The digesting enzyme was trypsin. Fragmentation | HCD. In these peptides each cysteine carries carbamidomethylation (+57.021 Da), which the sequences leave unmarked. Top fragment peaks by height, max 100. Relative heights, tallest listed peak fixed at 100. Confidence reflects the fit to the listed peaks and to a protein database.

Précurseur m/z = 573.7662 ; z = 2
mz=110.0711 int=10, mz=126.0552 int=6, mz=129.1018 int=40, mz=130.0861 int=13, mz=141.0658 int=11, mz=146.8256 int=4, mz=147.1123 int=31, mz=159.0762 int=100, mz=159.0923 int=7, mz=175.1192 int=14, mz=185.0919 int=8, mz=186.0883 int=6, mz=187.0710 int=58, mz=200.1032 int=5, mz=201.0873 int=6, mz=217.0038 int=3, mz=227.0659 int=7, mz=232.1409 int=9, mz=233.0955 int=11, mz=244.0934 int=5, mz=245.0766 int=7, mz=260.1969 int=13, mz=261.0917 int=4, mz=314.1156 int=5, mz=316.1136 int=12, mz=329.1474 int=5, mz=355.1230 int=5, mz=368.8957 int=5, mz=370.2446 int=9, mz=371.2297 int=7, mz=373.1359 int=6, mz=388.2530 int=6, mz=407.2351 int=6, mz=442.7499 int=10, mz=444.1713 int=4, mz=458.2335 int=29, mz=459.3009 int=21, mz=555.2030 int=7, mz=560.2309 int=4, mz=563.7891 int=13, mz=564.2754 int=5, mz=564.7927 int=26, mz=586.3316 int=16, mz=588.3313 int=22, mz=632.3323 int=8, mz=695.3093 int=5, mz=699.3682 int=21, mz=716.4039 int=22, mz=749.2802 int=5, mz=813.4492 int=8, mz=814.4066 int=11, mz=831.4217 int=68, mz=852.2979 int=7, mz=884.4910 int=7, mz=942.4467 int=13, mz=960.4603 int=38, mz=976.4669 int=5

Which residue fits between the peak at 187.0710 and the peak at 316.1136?
The gap is 129.0426, which matches glutamate (E), residue mass 129.0426.

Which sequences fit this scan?
DAEDQEAQLK
Confidence: 99%
Also possible: none

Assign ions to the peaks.
* 129.1018 = y1-H2O
* 130.0861 = y1-NH3
* 147.1123 = y1
* 159.0762 = a2
* 187.0710 = b2
* 200.1032 = AQ internal
* 201.0873 = AE internal
* 227.0659 = ED-H2O internal
* 244.0934 = DQ internal
* 245.0766 = ED internal
* 260.1969 = y2
* 316.1136 = b3
* 329.1474 = QEA internal
* 355.1230 = EDQ-H2O internal
* 370.2446 = y3-H2O
* 371.2297 = y3-NH3
* 373.1359 = EDQ internal
* 388.2530 = y3
* 444.1713 = AEDQ internal
* 588.3313 = y5
* 699.3682 = y6-NH3
* 716.4039 = y6
* 831.4217 = y7
* 942.4467 = y8-H2O
* 960.4603 = y8

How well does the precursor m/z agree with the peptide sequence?
The deviation from the calculated m/z of 573.7673 is -1.9 ppm.

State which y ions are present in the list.
y1, y2, y3, y5, y6, y7 and y8.

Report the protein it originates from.
Nuclear migration protein nudC (Nudc, O35685, Mus musculus), residues 124 to 133.